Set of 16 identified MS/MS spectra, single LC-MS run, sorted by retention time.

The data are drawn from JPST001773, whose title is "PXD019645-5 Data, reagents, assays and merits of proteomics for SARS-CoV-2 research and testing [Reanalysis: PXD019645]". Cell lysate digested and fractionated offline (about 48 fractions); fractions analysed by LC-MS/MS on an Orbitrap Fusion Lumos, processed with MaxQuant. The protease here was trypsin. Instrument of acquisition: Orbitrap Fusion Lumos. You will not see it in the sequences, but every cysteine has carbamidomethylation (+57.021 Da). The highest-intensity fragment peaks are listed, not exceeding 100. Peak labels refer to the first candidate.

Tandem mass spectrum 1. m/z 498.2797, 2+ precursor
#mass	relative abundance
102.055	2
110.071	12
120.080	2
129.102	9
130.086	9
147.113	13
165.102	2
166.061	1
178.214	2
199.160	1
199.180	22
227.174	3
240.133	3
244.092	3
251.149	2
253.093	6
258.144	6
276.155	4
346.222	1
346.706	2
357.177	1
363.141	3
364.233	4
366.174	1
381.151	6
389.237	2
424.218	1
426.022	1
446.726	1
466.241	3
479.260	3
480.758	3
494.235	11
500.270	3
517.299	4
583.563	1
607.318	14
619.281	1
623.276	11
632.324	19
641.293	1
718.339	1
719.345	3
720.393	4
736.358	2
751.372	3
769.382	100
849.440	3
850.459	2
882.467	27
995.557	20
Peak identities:
- 147.113: y1
- 276.155: y2
- 389.237: y3
- 517.299: y4
- 632.324: y5
- 769.382: y6
- 882.467: y7
- 227.174: b2
- 364.233: b3
- 479.260: b4
- 240.133: b4^2+
- 607.318: b5
- 720.393: b6
- 849.440: b7
- 129.102: y1-H2O
- 130.086: y1-NH3
- 258.144: y2-H2O
- 500.270: y4-NH3
- 751.372: y6-H2O
- 346.222: b3-H2O
- 199.180: a2
- 244.092: internal-DQ
- 251.149: internal-LH
- 253.093: internal-HD
- 357.177: internal-DQI
- 366.174: internal-LHD
- 381.151: internal-HDQ
- 494.235: internal-LHDQ
- 102.055: immonium E
- 110.071: immonium H
Interpretation: LLHDQIEK
Match confidence: near certain
Theoretical neutral mass: 994.5447 Da

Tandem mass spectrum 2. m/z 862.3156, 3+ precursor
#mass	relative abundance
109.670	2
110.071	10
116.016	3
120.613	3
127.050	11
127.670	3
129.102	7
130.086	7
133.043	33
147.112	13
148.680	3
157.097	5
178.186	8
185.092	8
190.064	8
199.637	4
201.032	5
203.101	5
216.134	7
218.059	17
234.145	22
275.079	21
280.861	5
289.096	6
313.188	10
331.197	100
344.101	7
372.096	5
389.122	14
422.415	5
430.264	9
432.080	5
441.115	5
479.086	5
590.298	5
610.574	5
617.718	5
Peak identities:
- 147.112: y1
- 234.145: y2
- 331.197: y3
- 430.264: y4
- 590.298: y5
- 218.059: b2
- 275.079: b3
- 389.122: b4
- 129.102: y1-H2O
- 130.086: y1-NH3
- 216.134: y2-H2O
- 313.188: y3-H2O
- 157.097: y3-H2O^2+
- 372.096: b4-NH3
- 133.043: a1
- 190.064: a2
- 185.092: internal-PS
- 289.096: internal-CQ
- 110.071: immonium H
Interpretation: CGGNCACCLHNCNECQCVPSK
Match confidence: very likely
Theoretical neutral mass: 2583.9262 Da

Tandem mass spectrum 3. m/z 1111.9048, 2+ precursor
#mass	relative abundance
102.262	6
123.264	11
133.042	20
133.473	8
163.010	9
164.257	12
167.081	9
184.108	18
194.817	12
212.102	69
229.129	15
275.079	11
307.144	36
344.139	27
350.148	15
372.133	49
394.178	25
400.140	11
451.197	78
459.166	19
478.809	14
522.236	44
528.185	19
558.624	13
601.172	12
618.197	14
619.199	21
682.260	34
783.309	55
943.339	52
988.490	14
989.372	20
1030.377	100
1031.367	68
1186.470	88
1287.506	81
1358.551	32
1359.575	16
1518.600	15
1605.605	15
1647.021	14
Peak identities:
- 307.144: y2
- 394.178: y3
- 1287.506: y12
- 1358.551: y13
- 1518.600: y14
- 1605.605: y15
- 618.197: b5
- 601.172: b5-NH3
- 133.042: immonium C(cam)
Interpretation: MDPNCSCAAGVSCTCASSCK
Match confidence: very likely
Theoretical neutral mass: 2221.7989 Da

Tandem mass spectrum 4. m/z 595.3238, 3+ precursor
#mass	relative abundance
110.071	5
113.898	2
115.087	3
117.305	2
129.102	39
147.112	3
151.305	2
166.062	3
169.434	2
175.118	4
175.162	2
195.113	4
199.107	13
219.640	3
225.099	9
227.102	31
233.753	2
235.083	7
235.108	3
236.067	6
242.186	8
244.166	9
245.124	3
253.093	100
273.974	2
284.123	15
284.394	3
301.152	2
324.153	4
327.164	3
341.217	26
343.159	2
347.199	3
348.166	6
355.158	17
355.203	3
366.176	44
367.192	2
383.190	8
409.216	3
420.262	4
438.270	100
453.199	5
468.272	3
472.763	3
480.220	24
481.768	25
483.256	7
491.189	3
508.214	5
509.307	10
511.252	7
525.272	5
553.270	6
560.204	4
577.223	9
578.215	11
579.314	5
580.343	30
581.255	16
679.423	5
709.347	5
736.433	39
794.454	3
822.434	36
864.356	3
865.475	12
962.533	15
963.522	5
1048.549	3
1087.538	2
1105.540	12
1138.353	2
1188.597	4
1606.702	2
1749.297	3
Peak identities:
- 147.112: y1
- 244.166: y2
- 341.217: y3
- 438.270: y4
- 219.640: y4^2+
- 509.307: y5
- 580.343: y6
- 736.433: y8
- 865.475: y9
- 962.533: y10
- 481.768: y10^2+
- 242.186: b2
- 347.199: b7^2+
- 822.434: b8
- 1105.540: b11
- 129.102: y1-H2O
- 420.262: y4-H2O
- 472.763: y10-H2O^2+
- 579.314: b6-NH3
- 1087.538: b11-H2O
- 195.113: internal-PP
- 199.107: internal-PE-CO
- 227.102: internal-PE
- 284.123: internal-PEG
- 324.153: internal-PEP
- 355.158: internal-PEGA
- 383.190: internal-PEGV
- 453.199: internal-PEPE
- 581.255: internal-PEGAPE
Interpretation: LKPEGAPEPEGVAAPPPK
Match confidence: near certain
Theoretical neutral mass: 1782.9516 Da

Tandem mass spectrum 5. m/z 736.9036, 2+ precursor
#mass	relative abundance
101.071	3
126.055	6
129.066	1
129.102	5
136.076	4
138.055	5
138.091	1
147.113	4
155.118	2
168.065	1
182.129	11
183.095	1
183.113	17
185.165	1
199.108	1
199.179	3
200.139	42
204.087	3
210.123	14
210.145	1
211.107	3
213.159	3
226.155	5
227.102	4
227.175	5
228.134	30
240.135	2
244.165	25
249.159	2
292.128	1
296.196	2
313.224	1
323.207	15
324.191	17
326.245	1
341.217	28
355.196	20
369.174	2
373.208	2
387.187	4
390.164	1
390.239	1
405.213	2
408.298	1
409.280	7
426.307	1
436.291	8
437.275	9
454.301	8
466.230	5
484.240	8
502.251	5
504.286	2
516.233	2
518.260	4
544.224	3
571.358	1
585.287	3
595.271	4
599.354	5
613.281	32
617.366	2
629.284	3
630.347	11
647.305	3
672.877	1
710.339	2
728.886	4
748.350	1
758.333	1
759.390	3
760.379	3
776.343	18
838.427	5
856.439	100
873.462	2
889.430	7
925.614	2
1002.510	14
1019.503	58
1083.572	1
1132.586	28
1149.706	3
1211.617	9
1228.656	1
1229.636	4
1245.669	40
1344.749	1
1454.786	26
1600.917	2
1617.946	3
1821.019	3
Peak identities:
- 147.113: y1
- 244.165: y2
- 373.208: y3
- 502.251: y4
- 630.347: y5
- 759.390: y6
- 856.439: y7
- 1019.503: y8
- 1132.586: y9
- 1245.669: y10
- 1344.749: y11
- 672.877: y11^2+
- 228.134: b2
- 341.217: b3
- 454.301: b4
- 617.366: b5
- 1229.636: b10
- 129.102: y1-H2O
- 226.155: y2-H2O
- 355.196: y3-H2O
- 484.240: y4-H2O
- 838.427: y7-H2O
- 1228.656: y10-NH3
- 210.123: b2-H2O
- 211.107: b2-NH3
- 323.207: b3-H2O
- 324.191: b3-NH3
- 436.291: b4-H2O
- 437.275: b4-NH3
- 599.354: b5-H2O
- 1083.572: b9-NH3
- 101.071: a1
- 200.139: a2
- 313.224: a3
- 426.307: a4
- 185.165: internal-VL-CO
- 199.108: internal-PE-CO
- 199.179: internal-LL-CO
- 213.159: internal-VL
- 227.102: internal-PE
- 227.175: internal-LL
- 326.245: internal-VLL
- 369.174: internal-EKE-H2O
- 387.187: internal-EKE
- 390.164: internal-YPE
- 390.239: internal-LLY
- 516.233: internal-EKEE
- 518.260: internal-YPEK
- 613.281: internal-PEKEE
- 710.339: internal-PEKEEP
- 136.076: immonium Y
Interpretation: QVLLYPEKEEPK
Match confidence: near certain
Theoretical neutral mass: 1471.7922 Da

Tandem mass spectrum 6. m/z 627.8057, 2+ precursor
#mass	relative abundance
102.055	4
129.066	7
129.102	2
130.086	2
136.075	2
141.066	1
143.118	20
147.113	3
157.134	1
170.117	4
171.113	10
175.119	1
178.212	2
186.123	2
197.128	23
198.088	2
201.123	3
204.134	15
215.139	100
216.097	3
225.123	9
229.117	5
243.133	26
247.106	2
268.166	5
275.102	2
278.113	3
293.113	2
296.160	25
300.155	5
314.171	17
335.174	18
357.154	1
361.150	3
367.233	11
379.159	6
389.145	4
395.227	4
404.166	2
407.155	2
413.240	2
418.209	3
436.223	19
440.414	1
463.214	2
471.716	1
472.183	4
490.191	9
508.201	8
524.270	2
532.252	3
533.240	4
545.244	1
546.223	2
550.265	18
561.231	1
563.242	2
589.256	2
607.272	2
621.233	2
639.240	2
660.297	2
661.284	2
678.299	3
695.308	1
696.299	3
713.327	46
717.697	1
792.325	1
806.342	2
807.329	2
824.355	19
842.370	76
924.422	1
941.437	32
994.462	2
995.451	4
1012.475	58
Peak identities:
- 147.113: y1
- 204.134: y2
- 335.174: y3
- 436.223: y4
- 550.265: y5
- 713.327: y6
- 842.370: y7
- 941.437: y8
- 1012.475: y9
- 243.133: b2
- 314.171: b3
- 413.240: b4
- 129.102: y1-H2O
- 130.086: y1-NH3
- 186.123: y2-H2O
- 418.209: y4-H2O
- 532.252: y5-H2O
- 533.240: y5-NH3
- 696.299: y6-NH3
- 824.355: y7-H2O
- 994.462: y9-H2O
- 995.451: y9-NH3
- 225.123: b2-H2O
- 296.160: b3-H2O
- 395.227: b4-H2O
- 524.270: b5-H2O
- 102.055: a1
- 215.139: a2
- 143.118: internal-AV-CO
- 171.113: internal-AV
- 198.088: internal-NT-H2O
- 201.123: internal-VE-CO
- 216.097: internal-NT
- 229.117: internal-VE
- 275.102: internal-EY-H2O
- 278.113: internal-YN
- 293.113: internal-EY
- 300.155: internal-AVE
- 361.150: internal-YNT-H2O
- 379.159: internal-YNT
- 389.145: internal-EYN-H2O
- 407.155: internal-EYN
- 508.201: internal-EYNT
- 136.075: immonium Y
Interpretation: EIAVEYNTMGK
Match confidence: near certain
Theoretical neutral mass: 1253.5962 Da

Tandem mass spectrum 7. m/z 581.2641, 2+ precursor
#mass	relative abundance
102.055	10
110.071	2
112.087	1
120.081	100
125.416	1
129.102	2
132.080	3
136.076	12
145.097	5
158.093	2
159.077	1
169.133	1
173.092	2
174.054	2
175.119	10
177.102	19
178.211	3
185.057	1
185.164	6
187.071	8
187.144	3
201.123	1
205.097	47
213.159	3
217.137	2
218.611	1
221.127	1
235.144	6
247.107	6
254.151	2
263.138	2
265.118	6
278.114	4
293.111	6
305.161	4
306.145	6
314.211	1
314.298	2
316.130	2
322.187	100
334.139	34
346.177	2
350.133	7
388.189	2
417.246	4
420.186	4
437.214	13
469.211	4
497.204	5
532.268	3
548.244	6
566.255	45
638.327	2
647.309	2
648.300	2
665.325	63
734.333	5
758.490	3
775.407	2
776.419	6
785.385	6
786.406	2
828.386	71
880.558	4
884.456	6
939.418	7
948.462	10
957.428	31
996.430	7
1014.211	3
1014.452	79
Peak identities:
- 175.119: y1
- 322.187: y2
- 437.214: y3
- 566.255: y4
- 665.325: y5
- 828.386: y6
- 957.428: y7
- 1014.452: y8
- 205.097: b2
- 334.139: b3
- 497.204: b4
- 158.093: y1-NH3
- 305.161: y2-NH3
- 420.186: y3-NH3
- 548.244: y4-H2O
- 647.309: y5-H2O
- 648.300: y5-NH3
- 939.418: y7-H2O
- 316.130: b3-H2O
- 177.102: a2
- 306.145: a3
- 469.211: a4
- 159.077: internal-GE-CO
- 187.071: internal-GE
- 235.144: internal-YV-CO
- 263.138: internal-YV
- 265.118: internal-EY-CO
- 293.111: internal-EY
- 350.133: internal-GEY
- 102.055: immonium E
- 112.087: immonium R-NH3
- 120.081: immonium F
- 136.076: immonium Y
Interpretation: FGEYVEDFR
Match confidence: near certain
Theoretical neutral mass: 1160.5138 Da

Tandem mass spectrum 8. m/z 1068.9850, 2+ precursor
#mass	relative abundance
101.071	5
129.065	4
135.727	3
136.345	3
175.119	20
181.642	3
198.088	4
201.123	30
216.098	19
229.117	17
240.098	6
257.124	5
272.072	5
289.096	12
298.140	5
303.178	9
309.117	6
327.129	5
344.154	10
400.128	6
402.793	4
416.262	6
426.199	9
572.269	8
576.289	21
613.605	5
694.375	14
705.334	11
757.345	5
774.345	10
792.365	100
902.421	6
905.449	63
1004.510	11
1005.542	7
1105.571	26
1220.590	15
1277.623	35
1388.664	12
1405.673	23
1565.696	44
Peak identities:
- 175.119: y1
- 303.178: y2
- 416.262: y3
- 576.289: y4
- 705.334: y5
- 792.365: y6
- 905.449: y7
- 1004.510: y8
- 1105.571: y9
- 1220.590: y10
- 1277.623: y11
- 1405.673: y12
- 1565.696: y13
- 229.117: b2
- 572.269: b5
- 774.345: y6-H2O
- 1388.664: y12-NH3
- 902.421: y15-H2O^2+
- 298.140: b3-H2O
- 426.199: b4-H2O
- 201.123: a2
- 198.088: internal-SQ-H2O
- 216.098: internal-SQ
- 257.124: internal-QQ
- 289.096: internal-QC
- 344.154: internal-SQQ
- 101.071: immonium Q
Interpretation: DLSQQCQGDTVISECLQR
Match confidence: near certain
Theoretical neutral mass: 2135.9576 Da

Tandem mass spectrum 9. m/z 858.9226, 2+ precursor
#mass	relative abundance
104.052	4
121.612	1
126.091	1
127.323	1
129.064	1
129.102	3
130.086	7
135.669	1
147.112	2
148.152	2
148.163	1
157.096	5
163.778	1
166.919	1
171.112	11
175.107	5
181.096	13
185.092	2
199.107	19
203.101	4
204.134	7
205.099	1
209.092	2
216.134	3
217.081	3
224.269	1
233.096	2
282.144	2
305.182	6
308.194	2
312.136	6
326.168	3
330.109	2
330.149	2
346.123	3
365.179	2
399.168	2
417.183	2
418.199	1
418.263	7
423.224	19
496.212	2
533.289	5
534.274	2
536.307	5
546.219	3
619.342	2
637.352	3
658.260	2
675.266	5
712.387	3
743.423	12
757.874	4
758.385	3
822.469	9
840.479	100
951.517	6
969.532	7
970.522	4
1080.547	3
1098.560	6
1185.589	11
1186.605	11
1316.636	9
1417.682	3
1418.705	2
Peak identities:
- 147.112: y1
- 204.134: y2
- 305.182: y3
- 418.263: y4
- 533.289: y5
- 743.423: y7
- 840.479: y8
- 969.532: y9
- 1098.560: y10
- 1185.589: y11
- 1316.636: y12
- 1417.682: y13
- 757.874: y14^2+
- 203.101: b2
- 129.102: y1-H2O
- 130.086: y1-NH3
- 822.469: y8-H2O
- 951.517: y9-H2O
- 1080.547: y10-H2O
- 185.092: b2-H2O
- 282.144: b3-H2O
- 175.107: a2
- 171.112: internal-TP-CO
- 181.096: internal-TP-H2O
- 199.107: internal-TP
- 205.099: internal-TM-CO
- 217.081: internal-SE
- 233.096: internal-TM
- 308.194: internal-PPL
- 312.136: internal-PTM-H2O
- 326.168: internal-PLD
- 330.149: internal-PTM
- 346.123: internal-SEE
- 423.224: internal-PPLD
- 536.307: internal-PPLDL
- 546.219: internal-PTMSE
- 637.352: internal-PPLDLT
- 675.266: internal-PTMSEE
- 104.052: immonium M
Interpretation: TTPTMSEEPPLDLTGK
Match confidence: near certain
Theoretical neutral mass: 1715.8288 Da

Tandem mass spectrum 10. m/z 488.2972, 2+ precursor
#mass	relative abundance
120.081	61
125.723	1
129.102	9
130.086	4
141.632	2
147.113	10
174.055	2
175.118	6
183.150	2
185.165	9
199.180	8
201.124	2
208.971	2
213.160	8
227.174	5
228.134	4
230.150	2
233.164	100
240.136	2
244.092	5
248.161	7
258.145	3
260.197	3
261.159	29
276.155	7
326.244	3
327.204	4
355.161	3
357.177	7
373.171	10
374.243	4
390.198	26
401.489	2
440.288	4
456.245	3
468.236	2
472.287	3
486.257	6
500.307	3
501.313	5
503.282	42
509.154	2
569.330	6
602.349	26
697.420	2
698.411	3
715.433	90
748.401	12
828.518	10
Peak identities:
- 147.113: y1
- 276.155: y2
- 390.198: y3
- 503.282: y4
- 602.349: y5
- 715.433: y6
- 828.518: y7
- 261.159: b2
- 374.243: b3
- 129.102: y1-H2O
- 130.086: y1-NH3
- 258.145: y2-H2O
- 373.171: y3-NH3
- 486.257: y4-NH3
- 697.420: y6-H2O
- 698.411: y6-NH3
- 233.164: a2
- 185.165: internal-LV-CO
- 199.180: internal-IL-CO
- 213.160: internal-LV
- 227.174: internal-IL
- 228.134: internal-LN
- 244.092: internal-NE
- 326.244: internal-ILV
- 327.204: internal-VLN
- 357.177: internal-LNE
- 440.288: internal-LVLN
- 456.245: internal-VLNE
- 120.081: immonium F
Interpretation: FILVLNEK
Match confidence: near certain
Theoretical neutral mass: 974.5801 Da

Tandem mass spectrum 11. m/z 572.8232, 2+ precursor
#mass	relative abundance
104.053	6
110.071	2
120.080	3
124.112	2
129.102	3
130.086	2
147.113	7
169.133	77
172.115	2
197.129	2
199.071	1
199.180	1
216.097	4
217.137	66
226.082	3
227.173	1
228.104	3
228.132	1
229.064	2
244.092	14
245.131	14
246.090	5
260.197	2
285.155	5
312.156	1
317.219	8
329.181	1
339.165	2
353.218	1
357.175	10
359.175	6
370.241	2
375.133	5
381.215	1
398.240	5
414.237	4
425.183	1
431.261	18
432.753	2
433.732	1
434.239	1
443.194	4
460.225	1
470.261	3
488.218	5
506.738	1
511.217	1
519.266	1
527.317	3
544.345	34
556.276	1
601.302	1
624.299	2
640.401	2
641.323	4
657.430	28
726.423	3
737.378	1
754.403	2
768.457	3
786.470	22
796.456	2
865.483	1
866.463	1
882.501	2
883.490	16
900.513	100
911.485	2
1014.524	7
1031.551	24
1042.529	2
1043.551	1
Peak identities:
- 147.113: y1
- 260.197: y2
- 317.219: y3
- 431.261: y4
- 544.345: y5
- 657.430: y6
- 786.470: y7
- 900.513: y8
- 1031.551: y9
- 245.131: b2
- 359.175: b3
- 488.218: b4
- 601.302: b5
- 129.102: y1-H2O
- 130.086: y1-NH3
- 414.237: y4-NH3
- 527.317: y5-NH3
- 640.401: y6-NH3
- 768.457: y7-H2O
- 882.501: y8-H2O
- 883.490: y8-NH3
- 1014.524: y9-NH3
- 217.137: a2
- 460.225: a4
- 199.180: internal-IL-CO
- 216.097: internal-NE-CO
- 226.082: internal-NE-H2O
- 227.173: internal-IL
- 228.132: internal-LN
- 244.092: internal-NE
- 246.090: internal-MN
- 285.155: internal-LNG
- 339.165: internal-NEI-H2O
- 357.175: internal-NEI
- 375.133: internal-MNE
- 398.240: internal-ILNG
- 470.261: internal-NEIL
- 104.053: immonium M
Interpretation: LMNEILNGIK
Match confidence: near certain
Theoretical neutral mass: 1143.6322 Da

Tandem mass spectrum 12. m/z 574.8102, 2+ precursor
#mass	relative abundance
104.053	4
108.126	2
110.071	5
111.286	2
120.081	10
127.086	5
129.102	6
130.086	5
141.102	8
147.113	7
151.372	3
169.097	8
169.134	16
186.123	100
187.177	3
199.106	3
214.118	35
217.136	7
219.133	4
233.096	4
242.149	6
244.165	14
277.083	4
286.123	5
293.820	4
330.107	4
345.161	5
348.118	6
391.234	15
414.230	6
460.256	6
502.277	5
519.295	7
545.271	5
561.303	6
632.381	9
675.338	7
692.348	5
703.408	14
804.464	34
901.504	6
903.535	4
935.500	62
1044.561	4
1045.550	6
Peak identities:
- 147.113: y1
- 244.165: y2
- 391.234: y3
- 519.295: y4
- 632.381: y5
- 703.408: y6
- 804.464: y7
- 935.500: y8
- 214.118: b2
- 345.161: b3
- 129.102: y1-H2O
- 130.086: y1-NH3
- 186.123: a2
- 233.096: internal-MT
- 242.149: internal-LQ
- 460.256: internal-ALQF
- 104.053: immonium M
- 120.081: immonium F
Interpretation: NVMTALQFPK
Match confidence: near certain
Theoretical neutral mass: 1147.6060 Da

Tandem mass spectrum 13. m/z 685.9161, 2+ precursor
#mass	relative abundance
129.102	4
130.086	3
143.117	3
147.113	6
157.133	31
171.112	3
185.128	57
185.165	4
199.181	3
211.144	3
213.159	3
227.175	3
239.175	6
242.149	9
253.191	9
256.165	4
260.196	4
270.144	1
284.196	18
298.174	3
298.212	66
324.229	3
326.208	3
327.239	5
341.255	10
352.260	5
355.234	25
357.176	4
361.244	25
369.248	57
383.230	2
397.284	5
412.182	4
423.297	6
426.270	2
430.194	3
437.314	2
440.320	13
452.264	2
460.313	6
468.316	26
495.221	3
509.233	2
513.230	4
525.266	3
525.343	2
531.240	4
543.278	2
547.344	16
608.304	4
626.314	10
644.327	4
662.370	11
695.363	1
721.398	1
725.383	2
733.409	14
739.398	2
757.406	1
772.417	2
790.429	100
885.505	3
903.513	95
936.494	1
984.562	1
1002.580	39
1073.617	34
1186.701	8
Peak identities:
- 147.113: y1
- 260.196: y2
- 361.244: y3
- 460.313: y4
- 547.344: y5
- 662.370: y6
- 733.409: y7
- 790.429: y8
- 903.513: y9
- 452.264: y9^2+
- 1002.580: y10
- 1073.617: y11
- 1186.701: y12
- 185.128: b2
- 298.212: b3
- 369.248: b4
- 468.316: b5
- 129.102: y1-H2O
- 130.086: y1-NH3
- 772.417: y8-H2O
- 885.505: y9-H2O
- 984.562: y10-H2O
- 157.133: a2
- 341.255: a4
- 440.320: a5
- 143.117: internal-AV-CO
- 171.112: internal-AV
- 185.165: internal-VI-CO
- 199.181: internal-LL-CO
- 213.159: internal-VI
- 227.175: internal-LL
- 242.149: internal-IGA
- 284.196: internal-LAV
- 357.176: internal-IGAD
Interpretation: ALLAVIGADSVTLK
Match confidence: near certain
Theoretical neutral mass: 1369.8181 Da

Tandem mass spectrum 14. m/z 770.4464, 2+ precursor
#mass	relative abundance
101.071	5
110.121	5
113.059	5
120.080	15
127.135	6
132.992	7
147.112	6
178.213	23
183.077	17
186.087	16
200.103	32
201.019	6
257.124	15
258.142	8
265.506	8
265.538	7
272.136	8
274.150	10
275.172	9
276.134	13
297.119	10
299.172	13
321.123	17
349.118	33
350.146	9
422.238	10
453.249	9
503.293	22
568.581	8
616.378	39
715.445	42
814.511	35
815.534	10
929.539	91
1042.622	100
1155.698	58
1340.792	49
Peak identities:
- 503.293: y4
- 616.378: y5
- 715.445: y6
- 814.511: y7
- 929.539: y8
- 1042.622: y9
- 1155.698: y10
- 1340.792: y12
- 200.103: b2
- 257.124: b3
- 272.136: y2-NH3
- 183.077: b2-NH3
- 186.087: internal-QG
- 299.172: internal-GQL
- 101.071: immonium Q
Interpretation: AQGQLLDVVLTINR
Match confidence: near certain
Theoretical neutral mass: 1538.8780 Da

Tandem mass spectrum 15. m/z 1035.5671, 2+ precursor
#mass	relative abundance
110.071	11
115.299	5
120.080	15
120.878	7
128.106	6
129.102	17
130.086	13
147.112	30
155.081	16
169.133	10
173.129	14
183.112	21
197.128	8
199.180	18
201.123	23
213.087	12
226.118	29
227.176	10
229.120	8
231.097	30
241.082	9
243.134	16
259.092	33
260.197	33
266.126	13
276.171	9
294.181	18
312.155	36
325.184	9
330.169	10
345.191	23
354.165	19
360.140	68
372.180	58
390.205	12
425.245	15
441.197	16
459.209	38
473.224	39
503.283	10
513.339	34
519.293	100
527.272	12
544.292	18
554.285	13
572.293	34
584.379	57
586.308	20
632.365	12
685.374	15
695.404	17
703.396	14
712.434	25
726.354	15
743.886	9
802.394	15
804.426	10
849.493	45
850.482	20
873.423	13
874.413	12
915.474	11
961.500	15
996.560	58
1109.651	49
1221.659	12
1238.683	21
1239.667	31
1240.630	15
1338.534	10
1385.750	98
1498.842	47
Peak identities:
- 147.112: y1
- 260.197: y2
- 513.339: y5
- 584.379: y6
- 712.434: y7
- 849.493: y8
- 996.560: y9
- 1109.651: y10
- 1238.683: y11
- 1385.750: y12
- 1498.842: y13
- 201.123: b2
- 330.169: b3
- 459.209: b4
- 572.293: b5
- 685.374: b6
- 961.500: b8
- 1221.659: b10
- 743.886: b12^2+
- 129.102: y1-H2O
- 130.086: y1-NH3
- 695.404: y7-NH3
- 183.112: b2-H2O
- 312.155: b3-H2O
- 441.197: b4-H2O
- 554.285: b5-H2O
- 173.129: a2
- 155.081: internal-GP
- 169.133: internal-PV-CO
- 197.128: internal-PV
- 199.180: internal-LL-CO
- 213.087: internal-TE-H2O
- 226.118: internal-AGP
- 227.176: internal-LL
- 231.097: internal-TE
- 241.082: internal-EE-H2O
- 243.134: internal-EL
- 259.092: internal-EE
- 266.126: internal-HQ
- 360.140: internal-TEE
- 390.205: internal-LFE
- 473.224: internal-TEEL
- 503.283: internal-ELLF
- 110.071: immonium H
- 120.080: immonium F
Interpretation: VTEELLFELFHQAGPVIK
Match confidence: near certain
Theoretical neutral mass: 2069.1197 Da

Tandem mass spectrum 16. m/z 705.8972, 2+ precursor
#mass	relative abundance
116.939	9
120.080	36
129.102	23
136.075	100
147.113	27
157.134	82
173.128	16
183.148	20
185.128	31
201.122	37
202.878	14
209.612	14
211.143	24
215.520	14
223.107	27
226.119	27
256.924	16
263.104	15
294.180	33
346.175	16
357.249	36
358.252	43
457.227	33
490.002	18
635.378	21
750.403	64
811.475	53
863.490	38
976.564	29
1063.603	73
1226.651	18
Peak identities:
- 147.113: y1
- 294.180: y2
- 635.378: y5
- 750.403: y6
- 863.490: y7
- 976.564: y8
- 1063.603: y9
- 1226.651: y10
- 185.128: b2
- 129.102: y1-H2O
- 157.134: a2
- 173.128: internal-SI-CO
- 201.122: internal-SI
- 457.227: internal-LDEV
- 120.080: immonium F
- 136.075: immonium Y
Interpretation: ALYSILDEVIFK
Match confidence: near certain
Theoretical neutral mass: 1409.7806 Da